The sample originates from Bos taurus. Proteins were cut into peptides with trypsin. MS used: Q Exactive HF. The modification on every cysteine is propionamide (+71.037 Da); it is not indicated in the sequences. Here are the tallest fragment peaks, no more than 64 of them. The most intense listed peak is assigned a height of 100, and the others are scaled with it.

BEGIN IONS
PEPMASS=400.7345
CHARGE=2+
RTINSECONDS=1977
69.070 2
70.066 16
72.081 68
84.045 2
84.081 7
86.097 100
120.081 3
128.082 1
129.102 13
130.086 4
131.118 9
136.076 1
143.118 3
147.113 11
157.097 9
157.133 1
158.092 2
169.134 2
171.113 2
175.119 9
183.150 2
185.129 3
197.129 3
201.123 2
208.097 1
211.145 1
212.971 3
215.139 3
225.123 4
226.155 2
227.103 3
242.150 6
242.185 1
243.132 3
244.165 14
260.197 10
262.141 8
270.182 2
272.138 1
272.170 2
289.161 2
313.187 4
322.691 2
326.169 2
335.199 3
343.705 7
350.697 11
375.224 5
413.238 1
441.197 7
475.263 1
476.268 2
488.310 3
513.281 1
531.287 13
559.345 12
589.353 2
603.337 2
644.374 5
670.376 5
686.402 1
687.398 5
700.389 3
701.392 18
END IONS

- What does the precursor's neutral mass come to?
  The m/z less the proton mass (1.00728), all multiplied by 2, is 799.454 Da.

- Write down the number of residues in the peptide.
  Peptide length = 7 residues.

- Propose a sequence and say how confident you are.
  VGLEINR (95%)

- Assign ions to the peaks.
  72.08: imm V | 84.05: imm E-18 | 86.10: imm L/I | 129.10: a2 | 143.12: internal-GL-28 | 157.10: b2 | 158.09: y1-17 | 171.11: internal-GL | 175.12: y1 | 215.14: internal-LE-28 | 225.12: internal-LE-18 | 242.19: a3 | 243.13: internal-LE | 270.18: b3 | 272.14: y2-17 | 289.16: y2 | 322.69: y5^2+ | 413.24: internal-GLEI | 513.28: y4-18 | 531.29: y4 | 644.37: y5 | 701.39: y6
Probable co-eluting peptide: IQALLDK, 2+, precursor 400.75. Ions: 147.11: y1 | 242.15: b2 | 262.14: y2 | 313.19: b3 | 375.22: y3 | 488.31: y4 | 559.35: y5